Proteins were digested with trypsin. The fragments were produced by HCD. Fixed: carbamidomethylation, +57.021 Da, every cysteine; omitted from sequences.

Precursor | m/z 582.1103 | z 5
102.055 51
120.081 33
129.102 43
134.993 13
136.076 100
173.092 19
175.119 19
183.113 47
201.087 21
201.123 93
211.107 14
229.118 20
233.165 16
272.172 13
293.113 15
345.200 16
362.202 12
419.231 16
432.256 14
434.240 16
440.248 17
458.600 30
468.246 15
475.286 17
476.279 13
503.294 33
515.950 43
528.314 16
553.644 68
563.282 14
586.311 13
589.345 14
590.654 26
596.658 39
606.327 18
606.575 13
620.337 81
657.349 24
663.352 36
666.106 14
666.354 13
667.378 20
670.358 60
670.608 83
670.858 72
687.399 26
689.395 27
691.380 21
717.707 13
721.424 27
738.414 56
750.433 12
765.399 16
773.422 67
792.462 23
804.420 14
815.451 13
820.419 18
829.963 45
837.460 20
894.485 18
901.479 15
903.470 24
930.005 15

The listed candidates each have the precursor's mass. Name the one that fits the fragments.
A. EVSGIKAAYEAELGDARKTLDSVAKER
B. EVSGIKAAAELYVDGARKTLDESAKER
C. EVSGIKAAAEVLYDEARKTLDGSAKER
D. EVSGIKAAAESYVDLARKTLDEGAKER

Which one? A, EVSGIKAAYEAELGDARKTLDSVAKER. b and y ions matched in the spectrum: 19 for A, 8 for B, 6 for C and 5 for D.

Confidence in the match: firm, 99%
Fragment annotation: 102.055 a1+; 136.076 imm(Y); 173.092 internal EA-CO; 175.119 y1+; 201.087 internal EA; 201.123 a2+; 211.107 b2-H2O+; 229.118 b2+; 293.113 internal YE; 345.200 y6++; 432.256 y3+; 434.240 internal KAAY; 458.600 y12+++; 468.246 b5-H2O+; 503.294 y4+; 515.950 y14+++; 553.644 y15+++; 596.658 y16+++; 620.337 y17+++; 663.352 y18+++; 667.378 b7-H2O+; 687.399 y12++; 689.395 y6+; 717.707 y19+++; 738.414 b8-H2O+; 773.422 y14++; 804.420 y7+; 829.963 y15++; 894.485 y16++; 901.479 b9-H2O+; 930.005 y17++
Further peaks fit a co-eluting peptide: LDQRVPQIAFVITGGK/3 at m/z 581.34, with 362.202 y4+; 475.286 y5+; 721.424 y7+; 792.462 y8+; 837.460 b7+